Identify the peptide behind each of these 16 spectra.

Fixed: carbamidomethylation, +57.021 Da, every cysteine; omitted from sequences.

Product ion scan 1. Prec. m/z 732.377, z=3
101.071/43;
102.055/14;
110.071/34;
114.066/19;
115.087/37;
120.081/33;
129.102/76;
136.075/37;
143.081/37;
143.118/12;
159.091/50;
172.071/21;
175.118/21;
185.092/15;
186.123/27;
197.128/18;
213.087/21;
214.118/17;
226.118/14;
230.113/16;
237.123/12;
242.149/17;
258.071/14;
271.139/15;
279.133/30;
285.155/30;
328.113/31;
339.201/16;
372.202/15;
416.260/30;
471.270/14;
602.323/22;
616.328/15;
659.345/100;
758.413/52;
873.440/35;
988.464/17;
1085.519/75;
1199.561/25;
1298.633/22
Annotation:
102.06,Imm-E
115.09,a2
143.08,b2
159.09,Imm-W
172.07,internal NG
175.12,y1
185.09,internal PD-CO
186.12,internal GK
213.09,internal PD
214.12,internal VN
242.15,b3
271.14,internal VNG
285.16,internal AVN
328.11,internal PDD
372.20,internal WGK
416.26,y4
471.27,internal WGKV
602.32,y6
659.35,y7
758.41,y8
873.44,y9
988.46,y10
1085.52,y11
1199.56,y12
1298.63,y13
Ranked matches:
- AAVNGLWGKVNPDDVGGEALGR 99%
Chemical formula: C95H151N29O31; Matched intensity: 66%

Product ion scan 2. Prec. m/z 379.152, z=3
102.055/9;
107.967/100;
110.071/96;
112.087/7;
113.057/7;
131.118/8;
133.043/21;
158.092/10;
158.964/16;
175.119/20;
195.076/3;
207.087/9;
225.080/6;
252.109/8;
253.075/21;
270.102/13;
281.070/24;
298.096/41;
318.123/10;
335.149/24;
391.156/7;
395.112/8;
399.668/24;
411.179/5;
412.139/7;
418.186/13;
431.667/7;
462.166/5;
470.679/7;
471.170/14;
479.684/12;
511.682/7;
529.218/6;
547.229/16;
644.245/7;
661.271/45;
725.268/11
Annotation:
102.06,Imm-E
110.07,Imm-H
112.09,Imm-R-NH3
133.04,Imm-C(cam)
158.09,y1-NH3
175.12,y1
318.12,y2-NH3
335.15,y2
399.67,y6-CH4SO++
411.18,b3
412.14,internal CHN
418.19,y3-CH4SO
431.67,y6++
479.68,y7-CH4SO++
511.68,y7++
547.23,y4-CH4SO
661.27,y5-CH4SO
725.27,y5
Ranked matches:
- LCHNEM(ox)CR 99%
Chemical formula: C42H70N16O15S3; Matched intensity: 52%; Protein match: Complement C3 (C3, P01026); Residues: 1505-1512

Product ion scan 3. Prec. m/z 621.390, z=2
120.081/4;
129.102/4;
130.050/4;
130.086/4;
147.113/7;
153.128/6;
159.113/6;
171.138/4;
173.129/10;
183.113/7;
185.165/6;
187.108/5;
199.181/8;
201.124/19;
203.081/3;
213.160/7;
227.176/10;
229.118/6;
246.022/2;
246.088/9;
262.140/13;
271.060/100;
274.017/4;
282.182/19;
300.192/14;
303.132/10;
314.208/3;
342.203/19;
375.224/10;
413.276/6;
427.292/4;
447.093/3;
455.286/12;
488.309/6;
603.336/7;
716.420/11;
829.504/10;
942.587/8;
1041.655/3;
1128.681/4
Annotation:
129.10,y1-H2O
130.09,y1-NH3
147.11,y1
173.13,a2
183.11,b2-H2O
201.12,b2
262.14,y2
282.18,b3-H2O
300.19,b3
342.20,internal ILD
375.22,y3
413.28,b4
455.29,internal LILD
488.31,y4
603.34,y5
716.42,y6
829.50,y7
942.59,y8
1041.66,y9
1128.68,y10
Ranked matches:
- ISVLILDILDK 99%
Chemical formula: C58H104N12O17; Matched intensity: 49%; Protein match: Pro-epidermal growth factor (Egf, P07522); Residues: 203-213

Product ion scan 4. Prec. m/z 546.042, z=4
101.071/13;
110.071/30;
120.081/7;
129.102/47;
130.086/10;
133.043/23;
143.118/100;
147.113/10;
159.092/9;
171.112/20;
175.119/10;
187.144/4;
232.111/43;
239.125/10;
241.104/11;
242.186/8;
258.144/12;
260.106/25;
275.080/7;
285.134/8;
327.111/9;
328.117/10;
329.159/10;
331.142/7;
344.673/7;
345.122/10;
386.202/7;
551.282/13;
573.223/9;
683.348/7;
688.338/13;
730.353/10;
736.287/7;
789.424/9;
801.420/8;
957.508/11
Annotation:
101.07,Imm-Q
110.07,Imm-H
120.08,Imm-F
129.10,y1-H2O
130.09,y1-NH3
133.04,Imm-C(cam)
143.12,a2
147.11,y1
171.11,b2
232.11,internal VC-CO
242.19,internal LK
258.14,y2-NH3
260.11,internal VC
285.13,internal HF
331.14,b3
344.67,y5++
386.20,y3-H2O
551.28,y4
688.34,y5
801.42,y6
957.51,y8
Ranked matches:
- AVCVLKGDGPVQGVIHFEQK 90%
Chemical formula: C97H157N27O28S; Matched intensity: 76%

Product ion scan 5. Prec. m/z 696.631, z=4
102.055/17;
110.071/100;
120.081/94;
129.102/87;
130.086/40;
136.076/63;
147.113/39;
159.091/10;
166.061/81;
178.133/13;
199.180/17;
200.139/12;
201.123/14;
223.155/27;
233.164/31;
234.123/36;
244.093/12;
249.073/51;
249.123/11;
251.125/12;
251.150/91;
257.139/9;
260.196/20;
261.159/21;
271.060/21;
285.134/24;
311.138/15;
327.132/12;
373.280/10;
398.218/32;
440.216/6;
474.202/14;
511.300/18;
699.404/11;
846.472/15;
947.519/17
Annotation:
102.06,Imm-E
110.07,Imm-H
120.08,Imm-F
129.10,y1-H2O
130.09,y1-NH3
136.08,Imm-Y
147.11,y1
200.14,internal AK
223.16,a2
233.16,internal FL-CO
244.09,internal NE
249.12,internal TF
251.15,b2
257.14,internal HF-CO
260.20,y2
261.16,internal FL
285.13,internal HF
311.14,internal FY
327.13,internal YY
373.28,y3
398.22,b3
440.22,internal YYL
474.20,internal FYY
511.30,b4
699.40,y5
846.47,y6
947.52,y7
Ranked matches:
- IHFLLNEDALKDAKDLTFYYLIK 90%
Chemical formula: C133H203N29O36; Matched intensity: 77%

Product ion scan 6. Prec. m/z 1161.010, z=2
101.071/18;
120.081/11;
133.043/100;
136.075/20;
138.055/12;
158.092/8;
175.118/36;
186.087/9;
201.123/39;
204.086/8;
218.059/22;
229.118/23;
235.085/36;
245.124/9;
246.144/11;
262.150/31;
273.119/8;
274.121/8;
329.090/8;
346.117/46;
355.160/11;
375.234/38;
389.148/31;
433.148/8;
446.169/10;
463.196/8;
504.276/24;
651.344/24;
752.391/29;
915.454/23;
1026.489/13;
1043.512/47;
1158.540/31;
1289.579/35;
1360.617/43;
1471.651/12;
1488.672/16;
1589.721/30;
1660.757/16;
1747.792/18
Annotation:
101.07,Imm-Q
120.08,Imm-F
133.04,Imm-C(cam)
136.08,Imm-Y
158.09,y1-NH3
175.12,y1
186.09,internal GQ
201.12,a2
218.06,internal CG
229.12,b2
245.12,y2-NH3
262.15,y2
273.12,internal GQS
274.12,internal LC
346.12,internal CGQ
375.23,y3
389.15,b3
433.15,internal CGQS
446.17,b4
504.28,y4
651.34,y5
752.39,y6
915.45,y7
1026.49,y8-NH3
1043.51,y8
1158.54,y9
1289.58,y10
1360.62,y11
1471.65,y12-NH3
1488.67,y12
1589.72,y13
1660.76,y14
1747.79,y15
Ranked matches:
- DLCGQSATQAMDQYTFELSR 99%
Chemical formula: C96H149N27O36S2; Matched intensity: 90%; Protein match: Vitamin D-binding protein (Gc, P04276); Residues: 333-352

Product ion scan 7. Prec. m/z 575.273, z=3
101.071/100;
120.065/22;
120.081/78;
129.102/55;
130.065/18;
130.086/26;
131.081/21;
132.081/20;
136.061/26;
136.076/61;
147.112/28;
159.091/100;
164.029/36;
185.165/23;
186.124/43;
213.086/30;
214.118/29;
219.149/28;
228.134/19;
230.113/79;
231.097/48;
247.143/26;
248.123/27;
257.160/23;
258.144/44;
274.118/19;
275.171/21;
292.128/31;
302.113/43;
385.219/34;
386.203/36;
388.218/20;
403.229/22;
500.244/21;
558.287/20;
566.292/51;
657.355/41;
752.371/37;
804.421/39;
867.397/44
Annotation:
101.07,Imm-Q
129.10,y1-H2O
130.09,y1-NH3
131.08,a2
136.08,Imm-Y
147.11,y1
159.09,Imm-W
257.16,y2-H2O
258.14,y2-NH3
275.17,y2
385.22,y3-H2O
386.20,y3-NH3
403.23,y3
500.24,b5
566.29,y4
752.37,y5
867.40,y6
Ranked matches:
- ASQNVGSNVDWYQQK 99%
Chemical formula: C74H110N22O26; Matched intensity: 49%

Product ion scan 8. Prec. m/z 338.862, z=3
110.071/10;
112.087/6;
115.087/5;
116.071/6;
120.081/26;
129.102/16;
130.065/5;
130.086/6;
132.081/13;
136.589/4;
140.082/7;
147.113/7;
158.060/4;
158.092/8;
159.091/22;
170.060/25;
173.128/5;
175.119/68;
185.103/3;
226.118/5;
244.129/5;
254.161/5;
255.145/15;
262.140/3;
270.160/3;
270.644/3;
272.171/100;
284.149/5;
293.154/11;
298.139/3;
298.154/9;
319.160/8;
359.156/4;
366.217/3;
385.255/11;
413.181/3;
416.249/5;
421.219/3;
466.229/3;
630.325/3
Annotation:
112.09,Imm-R-NH3
136.59,y2++
158.09,b2++
159.09,Imm-W
175.12,y1
244.13,internal KD
254.16,y2-H2O
255.15,y2-NH3
272.17,y2
298.15,b2-NH3
385.26,y3
413.18,b3-NH3
630.33,b5
Ranked matches:
- WKDSLIPR 98%
Chemical formula: C47H75N13O12; Matched intensity: 57%; Protein match: Serine protease inhibitor A3L (Serpina3l, P05544); Residues: 295-302

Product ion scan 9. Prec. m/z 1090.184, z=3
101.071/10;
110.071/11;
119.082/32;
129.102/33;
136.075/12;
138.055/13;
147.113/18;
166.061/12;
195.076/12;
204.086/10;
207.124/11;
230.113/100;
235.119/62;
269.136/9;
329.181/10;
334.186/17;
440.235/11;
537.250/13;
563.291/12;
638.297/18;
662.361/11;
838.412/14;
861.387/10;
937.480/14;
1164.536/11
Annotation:
101.07,Imm-Q
110.07,Imm-H
129.10,y1-H2O
136.08,Imm-Y
147.11,y1
207.12,internal PH-CO
230.11,b2
235.12,internal PH
329.18,b3
334.19,internal VPH
537.25,y4
563.29,b5
638.30,y5
662.36,b6
838.41,y7
937.48,y8
Ranked matches:
- TQVPHVYTMSPTKEEMTQNEVSITCMVK 90%
Chemical formula: C138H226N36O47S4; Matched intensity: 75%

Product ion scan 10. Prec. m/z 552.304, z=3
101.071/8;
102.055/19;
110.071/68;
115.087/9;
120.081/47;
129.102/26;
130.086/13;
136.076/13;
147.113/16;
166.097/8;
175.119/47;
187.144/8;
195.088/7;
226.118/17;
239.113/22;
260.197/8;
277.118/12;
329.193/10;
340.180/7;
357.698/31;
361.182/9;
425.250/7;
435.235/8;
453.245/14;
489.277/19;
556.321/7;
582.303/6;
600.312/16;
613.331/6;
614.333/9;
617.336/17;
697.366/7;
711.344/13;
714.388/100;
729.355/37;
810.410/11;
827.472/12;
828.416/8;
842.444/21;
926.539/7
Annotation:
101.07,Imm-Q
102.06,Imm-E
110.07,Imm-H
120.08,Imm-F
175.12,y1
226.12,internal PQ
239.11,b2
277.12,internal FE
357.70,y6++
361.18,y3
425.25,a4
435.24,b4-H2O
453.25,b4
489.28,y4
582.30,b5-H2O
600.31,b5
617.34,y5
697.37,y6-NH3
711.34,b6-H2O
714.39,y6
729.36,b6
810.41,b7-H2O
827.47,y7
828.42,b7
926.54,y8
Ranked matches:
- HTTIFEVLPQKADR 99%
Chemical formula: C74H119N21O22; Matched intensity: 77%

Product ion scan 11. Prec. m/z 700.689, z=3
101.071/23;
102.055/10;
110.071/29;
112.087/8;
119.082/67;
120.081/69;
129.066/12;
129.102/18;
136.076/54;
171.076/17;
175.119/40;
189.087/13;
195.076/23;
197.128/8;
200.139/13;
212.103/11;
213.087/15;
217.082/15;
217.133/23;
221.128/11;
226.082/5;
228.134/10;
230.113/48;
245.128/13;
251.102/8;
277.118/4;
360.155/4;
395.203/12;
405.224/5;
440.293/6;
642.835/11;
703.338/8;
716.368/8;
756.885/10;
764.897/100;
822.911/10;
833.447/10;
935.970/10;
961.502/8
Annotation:
101.07,Imm-Q
102.06,Imm-E
112.09,Imm-R-NH3
120.08,Imm-F
136.08,Imm-Y
175.12,y1
189.09,internal ES-CO
200.14,internal NL-CO
212.10,b2-H2O
213.09,b2-NH3
217.08,internal ES
217.13,internal PF-CO
228.13,internal NL
230.11,b2
245.13,internal PF
251.10,internal SY
277.12,internal FE
360.16,internal DPF
642.84,y10++
716.37,y11++
764.90,y12++
935.97,y15++
Ranked matches:
- TQNLDPFFESYISNLRR 90%
Chemical formula: C94H142N26O29; Matched intensity: 66%; Protein match: Keratin, type II cytoskeletal 1 (Krt1, Q6IMF3); Residues: 223-239

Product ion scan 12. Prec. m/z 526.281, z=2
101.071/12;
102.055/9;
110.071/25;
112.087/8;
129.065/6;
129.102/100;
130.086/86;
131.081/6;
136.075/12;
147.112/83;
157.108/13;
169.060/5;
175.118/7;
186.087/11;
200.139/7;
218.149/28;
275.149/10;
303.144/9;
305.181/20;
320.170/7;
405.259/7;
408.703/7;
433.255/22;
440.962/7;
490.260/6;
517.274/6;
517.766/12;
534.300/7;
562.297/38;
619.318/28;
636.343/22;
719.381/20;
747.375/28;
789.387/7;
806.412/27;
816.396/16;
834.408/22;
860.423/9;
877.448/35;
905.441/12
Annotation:
101.07,Imm-Q
102.06,Imm-E
112.09,Imm-R-NH3
129.10,y1-H2O
130.09,y1-NH3
136.08,Imm-Y
147.11,y1
186.09,internal GQ
200.14,y2-H2O
218.15,y2
303.14,b2-NH3
305.18,y3
320.17,b2
405.26,a3
408.70,b7-H2O++
433.26,b3
490.26,y5
517.27,p-H2O++
517.77,p-NH3++
534.30,a4
562.30,b4
619.32,b5
719.38,a6
747.38,b6
806.41,a7
816.40,b7-H2O
834.41,b7
877.45,a8
905.44,b8
Ranked matches:
- RYIEGQSAK 99%
Chemical formula: C45H74N14O15; Matched intensity: 85%

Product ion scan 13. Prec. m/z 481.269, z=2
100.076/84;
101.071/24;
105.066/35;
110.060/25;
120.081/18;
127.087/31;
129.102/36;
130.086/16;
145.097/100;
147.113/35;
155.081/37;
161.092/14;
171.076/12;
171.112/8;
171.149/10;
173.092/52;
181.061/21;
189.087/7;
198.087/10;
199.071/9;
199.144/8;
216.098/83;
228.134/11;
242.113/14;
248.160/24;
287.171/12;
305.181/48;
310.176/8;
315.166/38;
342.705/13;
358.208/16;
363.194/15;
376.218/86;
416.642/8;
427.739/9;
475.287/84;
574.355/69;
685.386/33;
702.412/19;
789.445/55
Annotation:
101.07,Imm-Q
129.10,y1-H2O
130.09,y1-NH3
145.10,a2
147.11,y1
155.08,b2-H2O
161.09,internal TS-CO
171.08,internal TS-H2O
171.11,internal VA
171.15,internal VV-CO
173.09,b2
189.09,internal TS
198.09,internal SQ-H2O
199.14,internal VV
216.10,internal SQ
228.13,internal QV
242.11,b3-H2O
248.16,y2
287.17,y3-H2O
305.18,y3
315.17,internal SQV
342.71,y7-H2O++
358.21,y4-H2O
376.22,y4
475.29,y5
574.36,y6
685.39,y7-NH3
702.41,y7
789.45,y8
Ranked matches:
- ATSQVVAGTK 99%
Chemical formula: C40H72N12O15; Matched intensity: 79%

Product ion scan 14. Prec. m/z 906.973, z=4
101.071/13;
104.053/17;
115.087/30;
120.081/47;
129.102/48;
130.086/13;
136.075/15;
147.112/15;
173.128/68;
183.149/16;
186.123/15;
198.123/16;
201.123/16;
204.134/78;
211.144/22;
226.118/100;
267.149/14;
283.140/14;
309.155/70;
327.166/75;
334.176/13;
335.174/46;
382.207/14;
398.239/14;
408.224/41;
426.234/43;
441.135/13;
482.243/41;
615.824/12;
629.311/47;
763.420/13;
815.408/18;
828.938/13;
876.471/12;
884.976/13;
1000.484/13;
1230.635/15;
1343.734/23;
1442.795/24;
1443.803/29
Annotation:
101.07,Imm-Q
104.05,Imm-M
120.08,Imm-F
129.10,y1-H2O
130.09,y1-NH3
147.11,y1
173.13,a2
183.15,internal LP-CO
186.12,y2-H2O
198.12,internal PQ-CO
201.12,b2
204.13,y2
211.14,internal LP
226.12,internal PQ
309.16,internal PQT-H2O
327.17,internal PQT
334.18,internal SVF
335.17,y3
398.24,a4
408.22,b4-H2O
426.23,b4
482.24,y4
629.31,y5
815.41,y7
1000.48,y9
Ranked matches:
- SLPQTVPLLNFNRPFMLVITDNNGQSVFFMGK 90%
Chemical formula: C166H258N42O45S2; Matched intensity: 78%; Protein match: Serine (or cysteine) proteinase inhibitor, clade A, member 3C (Serpina3c, A0A0G2JSK1); Residues: 380-411

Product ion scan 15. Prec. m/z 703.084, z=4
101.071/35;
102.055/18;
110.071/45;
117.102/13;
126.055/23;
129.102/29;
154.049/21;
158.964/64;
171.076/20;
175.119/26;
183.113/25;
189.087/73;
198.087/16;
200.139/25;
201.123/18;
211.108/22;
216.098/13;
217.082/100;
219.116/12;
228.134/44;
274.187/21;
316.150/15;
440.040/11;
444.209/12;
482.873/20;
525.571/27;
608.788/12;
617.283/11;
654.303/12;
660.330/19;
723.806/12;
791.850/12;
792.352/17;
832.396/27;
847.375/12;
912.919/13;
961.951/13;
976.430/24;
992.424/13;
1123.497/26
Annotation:
101.07,Imm-Q
102.06,Imm-E
110.07,Imm-H
175.12,y1
189.09,a2
198.09,internal SQ-H2O
200.14,internal VQ-CO
216.10,internal SQ
217.08,b2
228.13,internal VQ
274.19,y2
316.15,b3
444.21,b4
654.30,b6-H2O
660.33,y5
791.85,y13++
792.35,y13++ 13C
847.38,y14-NH3++
961.95,y16++
976.43,y8
1123.50,y9
Ranked matches:
- SEVQVESQVLQHNAHFSNDQEEVR 90%
Chemical formula: C117H181N37O44; Matched intensity: 60%; Protein match: Apolipoprotein B-100 (Apob, Q7TMA5); Residues: 3598-3621

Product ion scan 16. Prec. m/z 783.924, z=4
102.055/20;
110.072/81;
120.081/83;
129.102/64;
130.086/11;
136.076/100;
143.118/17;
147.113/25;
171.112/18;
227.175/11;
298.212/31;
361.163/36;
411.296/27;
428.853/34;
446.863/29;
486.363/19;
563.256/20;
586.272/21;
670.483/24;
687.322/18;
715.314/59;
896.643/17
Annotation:
102.06,Imm-E
129.10,y1-H2O
130.09,y1-NH3
136.08,Imm-Y
147.11,y1
298.21,internal ALL
411.30,internal LLAL
486.36,y4
563.26,b9++
586.27,b4
670.48,y6
687.32,a5
715.31,b5
Ranked matches:
- NRWEEPGQQLYNVEATSYALLALLLLK 90%
Chemical formula: C144H226N36O42; Matched intensity: 57%; Protein match: Complement C3 (C3, P01026); Residues: 1218-1244

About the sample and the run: Sample source (organism): Rattus norvegicus. Protein digestion was performed with trypsin.